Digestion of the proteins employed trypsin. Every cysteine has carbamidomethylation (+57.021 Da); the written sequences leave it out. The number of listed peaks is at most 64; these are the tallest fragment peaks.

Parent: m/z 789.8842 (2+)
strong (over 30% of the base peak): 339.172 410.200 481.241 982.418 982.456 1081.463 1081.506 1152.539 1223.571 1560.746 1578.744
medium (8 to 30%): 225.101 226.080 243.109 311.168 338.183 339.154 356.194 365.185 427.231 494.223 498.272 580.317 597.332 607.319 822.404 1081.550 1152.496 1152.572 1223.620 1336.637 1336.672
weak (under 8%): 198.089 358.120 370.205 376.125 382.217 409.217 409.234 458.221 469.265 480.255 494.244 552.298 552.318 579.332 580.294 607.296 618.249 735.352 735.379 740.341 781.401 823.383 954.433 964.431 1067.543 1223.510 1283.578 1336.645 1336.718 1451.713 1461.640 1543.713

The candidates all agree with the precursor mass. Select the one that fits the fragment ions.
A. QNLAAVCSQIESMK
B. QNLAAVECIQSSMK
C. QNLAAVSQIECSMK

QNLAAVCSQIESMK (A). b and y ions matched to peaks: 15 for A, 11 for B and 11 for C.

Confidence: 99%
Peak annotations: b_2-H2O+ = 225.101; b_2-NH3+ = 226.080; b_2+ = 243.109; b_3-H2O+ = 338.183; b_3-NH3+ = 339.172; b_3+ = 356.194; y_3+ = 365.185; b_4-H2O+ = 409.217; b_4-NH3+ = 410.200; b_4+ = 427.231; b_5-H2O+ = 480.255; b_5-NH3+ = 481.241; y_4+ = 494.223; b_5+ = 498.272; b_6-H2O+ = 579.332; b_6-NH3+ = 580.317; b_6+ = 597.332; y_5+ = 607.319; y_6+ = 735.379; b_7-NH3+ = 740.341; y_7+ = 822.404; b_9-H2O+ = 954.433; y_8-H2O+ = 964.431; y_8+ = 982.418; b_10-H2O+ = 1067.543; y_9+ = 1081.506; y_10+ = 1152.539; y_11+ = 1223.571; y_12+ = 1336.672